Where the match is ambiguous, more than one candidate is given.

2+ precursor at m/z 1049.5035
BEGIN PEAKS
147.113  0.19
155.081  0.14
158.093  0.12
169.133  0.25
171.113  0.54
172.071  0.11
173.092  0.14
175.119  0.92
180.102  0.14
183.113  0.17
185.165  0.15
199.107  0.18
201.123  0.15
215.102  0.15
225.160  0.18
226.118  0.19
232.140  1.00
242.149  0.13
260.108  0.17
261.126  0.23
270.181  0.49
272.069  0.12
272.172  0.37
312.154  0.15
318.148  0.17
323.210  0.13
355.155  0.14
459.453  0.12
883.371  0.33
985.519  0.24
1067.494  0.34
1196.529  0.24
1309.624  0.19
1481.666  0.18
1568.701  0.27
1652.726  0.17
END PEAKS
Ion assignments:
  175.119 y1 +R
  232.140 y2 +G
  883.371 y8
  1067.494 y10 +AL
  1196.529 y11 +E
  1309.624 y12 +L
  1481.666 y14 +GD
  1568.701 y15 +S
  171.113 b2 +GL
  270.181 b3 +V
  158.093 y1-NH3
  172.071 int GN
  242.149 int ALG
  261.126 int LM(ox)
Ranked matches: {"GLVLM(ox)SGDLEALGNAMYDGR": "99%"}
Calculated monoisotopic mass: 2096.9871 Da; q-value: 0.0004; Protein: Dynein axonemal heavy chain 7 (CHLRE_05g244250v5, A0A2K3DSC5); Residues: 4095-4114; Species: Chlamydomonas reinhardtii

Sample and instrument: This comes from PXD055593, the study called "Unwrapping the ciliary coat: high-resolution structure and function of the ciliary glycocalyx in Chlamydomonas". The specimen is from Chlamydomonas reinhardtii. Experimental condition: strain: M32; genotype: wild type; material: isolated cilia. Enzymatic digestion was performed using trypsin. Instrument used: Q Exactive HF. Fragmentation used: HCD.